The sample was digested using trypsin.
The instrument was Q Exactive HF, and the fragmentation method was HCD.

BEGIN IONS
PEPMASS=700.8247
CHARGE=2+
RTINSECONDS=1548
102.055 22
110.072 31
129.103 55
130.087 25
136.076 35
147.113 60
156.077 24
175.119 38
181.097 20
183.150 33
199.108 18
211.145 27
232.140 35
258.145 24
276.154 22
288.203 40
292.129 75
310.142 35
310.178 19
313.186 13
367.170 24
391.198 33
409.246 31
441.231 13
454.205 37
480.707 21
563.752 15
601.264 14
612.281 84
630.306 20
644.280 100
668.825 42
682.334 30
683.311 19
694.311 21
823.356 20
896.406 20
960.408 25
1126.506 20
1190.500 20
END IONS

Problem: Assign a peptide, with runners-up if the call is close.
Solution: LPTEHEAAEM[Oxidation]EK - 0.99

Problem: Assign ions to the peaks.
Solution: {"imm E": 102.055, "imm H": 110.072, "y1-18": 129.103, "y1-17": 130.087, "y1": 147.113, "a2": 183.150, "b2": 211.145, "y2-18": 258.145, "y2": 276.154, "b4": 441.231, "y8^2": 480.707, "y11-64^2": 612.281, "y6-64": 630.306, "y11^2": 644.280, "parent-64^2": 668.825, "y6": 694.311, "y7": 823.356, "y8-64": 896.406, "y8": 960.408, "y10-64": 1126.506, "y10": 1190.500}

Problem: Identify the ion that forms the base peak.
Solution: That's y11^2 at m/z 644.280, in other words the last 11 residues (PTEHEAAEMEK), charge 2+.

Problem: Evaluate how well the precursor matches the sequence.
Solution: A theoretical m/z of 700.8217 puts the error at +4.2 ppm.